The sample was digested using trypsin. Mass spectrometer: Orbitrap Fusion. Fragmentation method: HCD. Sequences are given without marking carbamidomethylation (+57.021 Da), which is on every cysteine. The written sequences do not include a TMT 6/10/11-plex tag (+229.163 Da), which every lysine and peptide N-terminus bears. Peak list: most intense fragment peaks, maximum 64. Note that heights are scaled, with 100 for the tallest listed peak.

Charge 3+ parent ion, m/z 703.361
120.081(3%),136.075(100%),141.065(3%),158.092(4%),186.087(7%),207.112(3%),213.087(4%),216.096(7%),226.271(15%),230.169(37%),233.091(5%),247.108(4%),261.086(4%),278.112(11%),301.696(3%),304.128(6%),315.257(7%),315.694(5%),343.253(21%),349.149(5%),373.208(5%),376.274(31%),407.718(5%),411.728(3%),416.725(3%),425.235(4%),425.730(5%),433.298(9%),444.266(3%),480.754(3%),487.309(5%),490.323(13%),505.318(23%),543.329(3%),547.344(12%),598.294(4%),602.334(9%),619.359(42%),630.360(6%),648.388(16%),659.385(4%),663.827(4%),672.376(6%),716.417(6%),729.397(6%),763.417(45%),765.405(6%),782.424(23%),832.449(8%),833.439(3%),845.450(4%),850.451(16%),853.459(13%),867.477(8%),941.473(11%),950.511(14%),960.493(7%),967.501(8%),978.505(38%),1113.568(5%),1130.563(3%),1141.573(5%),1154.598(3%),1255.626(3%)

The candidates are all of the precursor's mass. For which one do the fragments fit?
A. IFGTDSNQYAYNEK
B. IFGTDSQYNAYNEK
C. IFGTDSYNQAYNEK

Option B, IFGTDSQYNAYNEK. The b and y ions that match come to 12 for A, 16 for B and 12 for C.

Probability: 99%
Peak assignments: immonium F at 120.081, immonium Y at 136.075, NA-CO internal at 158.092, NA internal at 186.087, SQ internal at 216.096, tag ion at 230.169, YN internal at 278.112, a1 at 315.257, b1 at 343.253, YNA internal at 349.149, y1 at 376.274, y2-H2O at 487.309, b2 at 490.323, y2 at 505.318, b3 at 547.344, y3-NH3 at 602.334, y3 at 619.359, b4 at 648.388, b5 at 763.417, y4-NH3 at 765.405, y4 at 782.424, b6 at 850.451, y5 at 853.459, a7 at 950.511, b7-H2O at 960.493, y6 at 967.501, b7 at 978.505, a8 at 1113.568, y7 at 1130.563, b8 at 1141.573, b9 at 1255.626